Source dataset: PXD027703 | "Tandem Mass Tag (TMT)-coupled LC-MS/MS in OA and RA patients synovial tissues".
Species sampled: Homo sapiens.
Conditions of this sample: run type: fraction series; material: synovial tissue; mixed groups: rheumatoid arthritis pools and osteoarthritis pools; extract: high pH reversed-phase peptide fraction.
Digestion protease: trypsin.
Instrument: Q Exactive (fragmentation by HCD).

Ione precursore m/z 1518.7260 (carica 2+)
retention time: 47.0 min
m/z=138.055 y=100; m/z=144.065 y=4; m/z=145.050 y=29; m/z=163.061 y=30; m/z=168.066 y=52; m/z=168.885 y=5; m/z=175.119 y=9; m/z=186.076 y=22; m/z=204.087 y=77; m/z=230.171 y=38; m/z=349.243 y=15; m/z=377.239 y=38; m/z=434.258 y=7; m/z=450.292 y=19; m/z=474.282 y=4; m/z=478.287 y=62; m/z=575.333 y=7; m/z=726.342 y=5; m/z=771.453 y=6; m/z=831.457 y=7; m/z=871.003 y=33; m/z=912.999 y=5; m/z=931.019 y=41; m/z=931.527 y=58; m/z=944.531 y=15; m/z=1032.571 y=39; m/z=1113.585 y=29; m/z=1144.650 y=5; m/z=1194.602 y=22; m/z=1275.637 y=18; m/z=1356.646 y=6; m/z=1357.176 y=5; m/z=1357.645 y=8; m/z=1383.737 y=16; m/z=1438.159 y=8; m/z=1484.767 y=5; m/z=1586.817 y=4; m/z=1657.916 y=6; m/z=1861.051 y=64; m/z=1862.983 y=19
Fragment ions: 175.12 [y1 +R]; 474.28 [y3 +WL]; 377.24 [b1 +(+229.16)-F]; 478.29 [b2 +T]; 575.33 [b3 +P]; 771.45 [b5 +PV]; 349.24 [a1]; 450.29 [a2]; 138.06 [HexNAc fragment oxonium]; 144.07 [HexNAc fragment oxonium]; 168.07 [HexNAc-2H2O oxonium]; 186.08 [HexNAc-H2O oxonium]; 204.09 [HexNAc oxonium]; 931.02 [Y1^2+]; 1032.57 [Y2^2+]; 1113.59 [Y3^2+]; 1194.60 [Y4^2+]; 1275.64 [Y5^2+]; 1861.05 [Y1]; 230.17 [whole tag]; 931.53 [Y1^2+ isotope]
Call: (+229.16)-FTPPVVN(+1378.48)VTWLR
Confidence: highly likely
Modified residues: a TMT 6/10/11-plex tag on the N-terminus and an N-glycan of composition HexNAc2Hex6 on N7
Molecular formula: C129[13C]4H211N20[15N]O58
Calculated monoisotopic mass: 3035.4311 Da
Mass error: +2.1 ppm
Intensity explained: 77%
Bond coverage: 6 of 11
Neutral mass: 3035.437 Da